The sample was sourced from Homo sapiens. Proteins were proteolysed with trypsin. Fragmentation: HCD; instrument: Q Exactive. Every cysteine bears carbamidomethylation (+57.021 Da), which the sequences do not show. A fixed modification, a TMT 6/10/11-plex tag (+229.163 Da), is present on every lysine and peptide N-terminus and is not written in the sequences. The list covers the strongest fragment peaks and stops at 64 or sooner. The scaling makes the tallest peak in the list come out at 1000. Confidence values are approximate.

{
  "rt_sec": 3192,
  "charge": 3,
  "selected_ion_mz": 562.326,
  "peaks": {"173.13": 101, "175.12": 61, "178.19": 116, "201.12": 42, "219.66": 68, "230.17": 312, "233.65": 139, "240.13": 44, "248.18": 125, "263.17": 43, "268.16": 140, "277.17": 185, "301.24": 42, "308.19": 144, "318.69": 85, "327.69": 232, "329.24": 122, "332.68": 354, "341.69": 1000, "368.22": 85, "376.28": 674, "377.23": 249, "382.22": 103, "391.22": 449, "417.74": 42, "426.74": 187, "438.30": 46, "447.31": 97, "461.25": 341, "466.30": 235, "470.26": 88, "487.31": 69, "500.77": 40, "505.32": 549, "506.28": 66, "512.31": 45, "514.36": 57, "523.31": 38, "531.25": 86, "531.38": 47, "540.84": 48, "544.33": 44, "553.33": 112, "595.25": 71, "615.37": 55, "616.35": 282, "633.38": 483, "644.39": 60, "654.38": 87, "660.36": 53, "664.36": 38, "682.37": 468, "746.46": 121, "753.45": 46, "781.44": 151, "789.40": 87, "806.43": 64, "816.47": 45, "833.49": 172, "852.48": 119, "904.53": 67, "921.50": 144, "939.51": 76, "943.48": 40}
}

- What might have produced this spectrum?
  VHSEVASLQEK
Confidence: secure

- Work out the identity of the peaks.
  173.13 → internal SL-CO
201.12 → internal SL
230.17 → tag ion
233.65 → b(2)^2+
268.16 → b(3)-H2O^2+
277.17 → b(3)^2+
301.24 → a(1)
308.19 → y(3)-H2O^2+
329.24 → b(1)
332.68 → b(4)-H2O^2+
341.69 → b(4)^2+
376.28 → y(1)
382.22 → b(5)-H2O^2+
391.22 → b(5)^2+
417.74 → b(6)-H2O^2+
426.74 → b(6)^2+
438.30 → a(2)
461.25 → b(7)-H2O^2+
466.30 → b(2)
470.26 → b(7)^2+
487.31 → y(2)-H2O
505.32 → y(2)
553.33 → b(3)
615.37 → y(3)-H2O
616.35 → y(3)-NH3
633.38 → y(3)
654.38 → a(4)
664.36 → b(4)-H2O
682.37 → b(4)
746.46 → y(4)
753.45 → a(5)
781.44 → b(5)
816.47 → y(5)-NH3
833.49 → y(5)
852.48 → b(6)
904.53 → y(6)
921.50 → b(7)-H2O
939.51 → b(7)

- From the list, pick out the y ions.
  y1, y2, y3, y4, y5 and y6.

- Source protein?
  Acyl-coenzyme A thioesterase 9, mitochondrial (ACOT9, Q9Y305), residues 373 to 383.